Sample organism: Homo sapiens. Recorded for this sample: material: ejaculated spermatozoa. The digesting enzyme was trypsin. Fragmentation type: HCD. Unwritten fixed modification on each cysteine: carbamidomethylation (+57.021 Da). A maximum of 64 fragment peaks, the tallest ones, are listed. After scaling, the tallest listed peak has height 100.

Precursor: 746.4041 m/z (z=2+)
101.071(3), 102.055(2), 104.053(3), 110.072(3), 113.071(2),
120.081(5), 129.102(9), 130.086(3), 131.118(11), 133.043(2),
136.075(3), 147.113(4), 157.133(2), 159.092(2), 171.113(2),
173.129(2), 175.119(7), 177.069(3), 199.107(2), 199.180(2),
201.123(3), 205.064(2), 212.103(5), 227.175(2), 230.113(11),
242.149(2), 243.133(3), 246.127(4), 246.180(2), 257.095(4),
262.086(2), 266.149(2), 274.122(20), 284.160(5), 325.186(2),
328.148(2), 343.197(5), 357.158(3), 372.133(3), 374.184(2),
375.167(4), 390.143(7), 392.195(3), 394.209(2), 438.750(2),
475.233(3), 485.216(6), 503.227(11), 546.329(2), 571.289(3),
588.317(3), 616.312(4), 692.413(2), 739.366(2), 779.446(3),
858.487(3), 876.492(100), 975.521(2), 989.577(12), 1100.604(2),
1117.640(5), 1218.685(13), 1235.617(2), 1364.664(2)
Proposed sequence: LCTQIPSGFSLLR - 99%
Mods: only the fixed ones
Monoisotopic mass: 1490.7915 Da
Precursor mass error: +1.4 ppm
Cleavages seen: 7 of 12
From protein: Ankyrin repeat and MYND domain-containing protein 1 (ANKMY1, Q9P2S6)
Protein positions: 105-117
Organism: Homo sapiens
Assignments: y8 at 876.492 | b2 at 274.122 | y11 at 1218.685 | y9 at 989.577 | int. TQ at 230.113 | b4 at 503.227 | int. CTQ at 390.143 | y1 at 175.119 | b4-H2O at 485.216 | F immonium at 120.081 | y10 at 1117.640 | int. TQI at 343.197 | int. TQ-H2O at 212.103 | a2 at 246.127 | b5 at 616.312 | b3 at 375.167 | Q immonium at 101.071 | int. CTQ-H2O at 372.133 | y8-H2O at 858.487 | b3-H2O at 357.158 | a5 at 588.317 | y7 at 779.446 | int. SL at 201.123 | a4 at 475.233 | C(cam) immonium at 133.043 | y8^2 at 438.750 | int. LL-CO at 199.180 | int. LL at 227.175 | int. TQI-H2O at 325.186 | int. QI at 242.149 | int. CT at 262.086 | int. SL-CO at 173.129 | y6 at 692.413 | y10-NH3 at 1100.604